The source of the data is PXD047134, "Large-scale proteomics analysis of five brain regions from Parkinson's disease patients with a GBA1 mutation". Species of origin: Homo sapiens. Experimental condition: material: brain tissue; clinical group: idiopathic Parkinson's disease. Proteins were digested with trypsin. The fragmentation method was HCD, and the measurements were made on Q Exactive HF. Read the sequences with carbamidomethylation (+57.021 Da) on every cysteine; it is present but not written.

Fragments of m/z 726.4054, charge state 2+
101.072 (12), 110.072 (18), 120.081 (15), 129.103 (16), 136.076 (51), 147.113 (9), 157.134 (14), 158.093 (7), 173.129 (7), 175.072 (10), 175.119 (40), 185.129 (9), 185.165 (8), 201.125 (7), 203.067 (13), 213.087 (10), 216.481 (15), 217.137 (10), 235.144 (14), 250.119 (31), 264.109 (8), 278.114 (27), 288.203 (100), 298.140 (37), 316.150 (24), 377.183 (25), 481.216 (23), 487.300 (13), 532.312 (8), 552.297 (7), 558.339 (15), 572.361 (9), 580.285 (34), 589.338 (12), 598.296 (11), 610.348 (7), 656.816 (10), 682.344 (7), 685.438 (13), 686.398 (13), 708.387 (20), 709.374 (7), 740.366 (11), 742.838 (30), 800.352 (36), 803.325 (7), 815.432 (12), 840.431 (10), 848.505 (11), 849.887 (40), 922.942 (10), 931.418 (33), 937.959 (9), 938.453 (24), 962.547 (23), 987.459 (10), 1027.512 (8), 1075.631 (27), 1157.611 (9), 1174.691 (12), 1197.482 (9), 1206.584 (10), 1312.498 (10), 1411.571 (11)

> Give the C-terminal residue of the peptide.
K, that is, lysine.

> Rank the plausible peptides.
1) NYVLNYLATRPK (0.99)

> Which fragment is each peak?
136.076 (Imm-Y), 250.119 (a2), 1075.631 (y9), 278.114 (b2), 377.183 (b3), 962.547 (y8), 129.103 (y1-H2O), 685.438 (y6), 1174.691 (y10), 848.505 (y7), 147.113 (y1), 572.361 (y5)

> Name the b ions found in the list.
b2 and b3.

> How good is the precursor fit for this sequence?
The expected m/z is 726.4039, making the error +2.1 ppm.

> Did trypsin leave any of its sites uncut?
No, none.

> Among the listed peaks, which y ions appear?
y1, y5, y6, y7, y8, y9 and y10.